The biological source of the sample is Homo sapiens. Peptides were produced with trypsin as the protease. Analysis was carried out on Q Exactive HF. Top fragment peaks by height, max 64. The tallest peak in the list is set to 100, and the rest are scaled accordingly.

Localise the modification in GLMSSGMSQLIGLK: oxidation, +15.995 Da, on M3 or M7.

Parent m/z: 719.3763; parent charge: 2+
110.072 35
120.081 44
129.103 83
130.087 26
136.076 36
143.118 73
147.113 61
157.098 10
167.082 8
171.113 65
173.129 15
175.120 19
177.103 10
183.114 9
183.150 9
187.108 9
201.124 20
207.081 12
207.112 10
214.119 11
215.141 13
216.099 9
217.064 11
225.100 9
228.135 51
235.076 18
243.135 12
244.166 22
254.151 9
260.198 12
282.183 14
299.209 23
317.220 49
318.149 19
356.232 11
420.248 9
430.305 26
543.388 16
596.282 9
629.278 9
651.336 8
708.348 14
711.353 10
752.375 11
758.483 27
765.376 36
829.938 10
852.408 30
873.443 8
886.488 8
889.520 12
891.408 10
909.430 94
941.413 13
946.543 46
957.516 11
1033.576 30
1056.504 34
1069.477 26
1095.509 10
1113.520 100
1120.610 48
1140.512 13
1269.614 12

The modification is placed on M3, which gives GLM[Oxidation]SSGMSQLIGLK. Placement on M3 fits y9 at 946.543, y10 at 1033.576 and y11 at 1120.610; placement on M7 does not.

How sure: firm, 99%
Interpreted peaks: y1-H2O at 129.10, y1-NH3 at 130.09, a2 at 143.12, y1 at 147.11, b2 at 171.11, b3-CH4SO at 254.15, y2 at 260.20, y3-H2O at 299.21, y3 at 317.22, b3 at 318.15, y4 at 430.31, y5 at 543.39, y7 at 758.48, y8 at 889.52, y9 at 946.54, y10 at 1033.58, y11 at 1120.61